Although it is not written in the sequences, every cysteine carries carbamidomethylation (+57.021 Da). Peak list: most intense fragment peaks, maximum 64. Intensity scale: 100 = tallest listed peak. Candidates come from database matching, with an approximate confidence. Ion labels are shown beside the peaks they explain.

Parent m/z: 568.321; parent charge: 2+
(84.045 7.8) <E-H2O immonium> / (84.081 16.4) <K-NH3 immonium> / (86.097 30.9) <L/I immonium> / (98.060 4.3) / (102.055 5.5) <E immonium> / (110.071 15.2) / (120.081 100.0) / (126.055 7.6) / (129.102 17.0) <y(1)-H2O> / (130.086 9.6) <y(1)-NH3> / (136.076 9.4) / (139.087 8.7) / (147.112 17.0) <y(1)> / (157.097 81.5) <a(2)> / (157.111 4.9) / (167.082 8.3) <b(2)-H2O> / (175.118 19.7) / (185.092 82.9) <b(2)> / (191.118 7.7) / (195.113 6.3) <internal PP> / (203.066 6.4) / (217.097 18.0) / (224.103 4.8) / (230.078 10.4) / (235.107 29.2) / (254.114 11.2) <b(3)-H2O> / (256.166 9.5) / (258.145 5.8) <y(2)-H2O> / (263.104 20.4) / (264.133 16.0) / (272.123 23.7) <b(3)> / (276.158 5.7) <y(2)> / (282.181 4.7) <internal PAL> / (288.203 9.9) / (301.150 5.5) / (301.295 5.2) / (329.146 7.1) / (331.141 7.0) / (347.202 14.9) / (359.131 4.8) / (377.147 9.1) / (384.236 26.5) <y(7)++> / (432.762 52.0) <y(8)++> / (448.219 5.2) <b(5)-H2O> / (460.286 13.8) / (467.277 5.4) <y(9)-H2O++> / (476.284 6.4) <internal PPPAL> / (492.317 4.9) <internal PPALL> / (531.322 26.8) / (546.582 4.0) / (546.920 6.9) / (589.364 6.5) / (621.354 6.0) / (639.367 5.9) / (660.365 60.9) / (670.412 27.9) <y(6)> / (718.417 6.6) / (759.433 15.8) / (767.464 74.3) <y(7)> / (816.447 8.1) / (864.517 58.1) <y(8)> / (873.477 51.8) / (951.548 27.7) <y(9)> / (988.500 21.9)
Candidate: SPSPPPALLEK - 99%
Share of listed intensity explained: 51%
Bond coverage: 6 of 10
Protein's organism: Homo sapiens
Measured neutral mass: 1134.627 Da
Peptide ends: one end was not made by the enzyme
Order taken from the database: S1-P2, P6-L9

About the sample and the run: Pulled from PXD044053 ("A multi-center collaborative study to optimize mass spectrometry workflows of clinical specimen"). Sample organism: Homo sapiens. Enzyme used for proteolysis: trypsin. Peptide fragmentation: HCD.